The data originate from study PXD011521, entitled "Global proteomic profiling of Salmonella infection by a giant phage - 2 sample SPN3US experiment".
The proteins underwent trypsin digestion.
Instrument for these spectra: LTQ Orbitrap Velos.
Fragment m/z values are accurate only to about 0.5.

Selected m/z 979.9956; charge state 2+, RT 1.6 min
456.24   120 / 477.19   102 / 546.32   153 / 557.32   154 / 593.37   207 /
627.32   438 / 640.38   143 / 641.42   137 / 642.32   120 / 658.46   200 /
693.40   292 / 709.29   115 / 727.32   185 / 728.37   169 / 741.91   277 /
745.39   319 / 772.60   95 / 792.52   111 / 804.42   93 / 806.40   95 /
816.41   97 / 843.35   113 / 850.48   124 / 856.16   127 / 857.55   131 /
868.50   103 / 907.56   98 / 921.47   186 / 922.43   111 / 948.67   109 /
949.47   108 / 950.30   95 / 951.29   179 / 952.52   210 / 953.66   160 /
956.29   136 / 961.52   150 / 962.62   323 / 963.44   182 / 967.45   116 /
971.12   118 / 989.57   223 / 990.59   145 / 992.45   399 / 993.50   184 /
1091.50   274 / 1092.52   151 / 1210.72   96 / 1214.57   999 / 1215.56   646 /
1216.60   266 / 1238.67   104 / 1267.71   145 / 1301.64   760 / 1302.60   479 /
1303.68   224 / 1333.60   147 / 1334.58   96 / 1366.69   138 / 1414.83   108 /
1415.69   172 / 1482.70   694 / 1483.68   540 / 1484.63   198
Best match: FLSQ[Deamidated]PFFVAEVFTGSPGK
Confidence in the match: 0.95
Molecular formula: C95H135N19O26; Calculated mass: 1957.9826 Da; Error: -3.0 ppm; Intensity explained: 26%; Residues whose order the peaks leave open: F1-S3, P5-F6, V11-K18
Annotation:
b4: 477.19
y14^2+: 741.91
y8: 792.52
y15^2+: 806.40
b7: 868.50
y9: 921.47
y9 isotope: 922.43
b8: 967.45
precursor-18^2+: 971.12
y10: 992.45
y10 isotope: 993.50
y11: 1091.50
y11 isotope: 1092.52
y12: 1238.67
y14: 1482.70
y14 isotope: 1483.68